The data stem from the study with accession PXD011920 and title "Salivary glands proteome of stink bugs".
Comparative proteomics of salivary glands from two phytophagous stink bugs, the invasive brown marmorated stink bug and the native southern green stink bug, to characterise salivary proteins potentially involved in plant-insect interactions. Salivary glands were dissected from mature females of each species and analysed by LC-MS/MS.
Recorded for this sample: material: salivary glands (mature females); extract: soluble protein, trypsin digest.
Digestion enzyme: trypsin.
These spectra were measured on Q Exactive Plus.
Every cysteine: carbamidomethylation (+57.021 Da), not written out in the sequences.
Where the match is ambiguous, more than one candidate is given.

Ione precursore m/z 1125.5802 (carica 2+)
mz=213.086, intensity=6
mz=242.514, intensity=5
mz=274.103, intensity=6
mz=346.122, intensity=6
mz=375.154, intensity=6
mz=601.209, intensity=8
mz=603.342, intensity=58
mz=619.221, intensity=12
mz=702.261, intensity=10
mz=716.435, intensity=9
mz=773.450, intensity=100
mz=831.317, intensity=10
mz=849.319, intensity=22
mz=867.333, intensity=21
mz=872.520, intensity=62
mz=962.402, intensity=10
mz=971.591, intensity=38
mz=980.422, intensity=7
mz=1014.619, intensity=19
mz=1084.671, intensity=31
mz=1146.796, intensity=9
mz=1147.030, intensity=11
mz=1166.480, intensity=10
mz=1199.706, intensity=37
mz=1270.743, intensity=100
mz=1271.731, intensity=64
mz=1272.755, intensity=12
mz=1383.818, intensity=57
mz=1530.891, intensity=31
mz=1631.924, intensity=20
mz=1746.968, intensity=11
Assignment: SGETEDTFIADLVVGLGTGQIK (99%)
Molecular formula: C98H160N24O36
Share of listed intensity explained: 83%
Cleavages seen: 14 of 21
Observed mass: 2249.146 Da
Peak annotations:
773.45 y8
1270.74 y13
872.52 y9
603.34 y6
1383.82 y14
971.59 y10
1199.71 y12
1530.89 y15
1084.67 y11
849.32 b8-18
867.33 b8
1631.92 y16
619.22 b6
1746.97 y17
962.40 b9-18
1166.48 b11
702.26 b7-18
716.44 y7
601.21 b6-18
980.42 b9
375.15 b4
346.12 TED internal
274.10 b3